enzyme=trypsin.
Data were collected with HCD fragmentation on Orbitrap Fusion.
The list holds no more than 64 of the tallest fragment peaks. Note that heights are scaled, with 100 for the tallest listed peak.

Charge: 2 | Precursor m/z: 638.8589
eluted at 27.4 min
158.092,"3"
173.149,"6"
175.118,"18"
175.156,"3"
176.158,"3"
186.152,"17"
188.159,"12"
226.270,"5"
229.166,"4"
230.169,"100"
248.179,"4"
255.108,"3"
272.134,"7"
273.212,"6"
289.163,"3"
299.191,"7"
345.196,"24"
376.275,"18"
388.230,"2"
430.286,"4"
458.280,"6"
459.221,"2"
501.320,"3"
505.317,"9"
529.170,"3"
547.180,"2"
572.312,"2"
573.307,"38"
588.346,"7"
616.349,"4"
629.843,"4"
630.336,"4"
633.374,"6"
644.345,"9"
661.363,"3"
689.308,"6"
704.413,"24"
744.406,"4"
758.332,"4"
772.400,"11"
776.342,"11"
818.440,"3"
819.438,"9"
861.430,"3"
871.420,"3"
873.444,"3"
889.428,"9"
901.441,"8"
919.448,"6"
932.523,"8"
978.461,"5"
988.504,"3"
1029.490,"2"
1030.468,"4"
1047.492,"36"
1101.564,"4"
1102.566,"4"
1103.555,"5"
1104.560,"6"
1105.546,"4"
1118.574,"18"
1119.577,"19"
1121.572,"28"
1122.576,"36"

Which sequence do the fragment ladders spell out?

Precursor (2+) at m/z 638.8589: neutral mass 1275.703 Da.

The y-ion series, read from the C-terminus, with a start of 19.018 (water plus a proton):
y1 376.275: +357.257 = K(+229.16)
y2 505.317: +129.042 = E
y3 633.374: +128.057 = Q
y4 704.413: +71.039 = A
y5 819.438: +115.025 = D
y6 932.523: +113.085 = L/I
MH+ minus the last y ion: 344.19 = D with the terminal +229.16

With a proton (1.007) as the starting point, the b ladder from the N-terminus reads:
b1 345.196: +344.189 = D with the terminal +229.16
b2 458.280: +113.084 = L/I
b3 573.307: +115.027 = D
b4 644.345: +71.038 = A
b5 772.400: +128.055 = Q
b6 901.441: +129.041 = E
Taking water and the last b ion from MH+ leaves 357.26 = K(+229.16)

Spectrum assigned to [TMT6plex]-DLDAQEK[TMT6plex] (calc. 1275.708 Da). The ladders do not distinguish L from I.

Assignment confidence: 0.99
Interpreted peaks: intact tag 230.169, b3 573.307, b1 345.196, y4 704.413, y1 376.275, b5 772.400, b4 644.345, y5 819.438, y2 505.317, y6 932.523, b6 901.441, y3 633.374, b2 458.280, a5 744.406, a2 430.286, y3-17 616.349, a6 873.444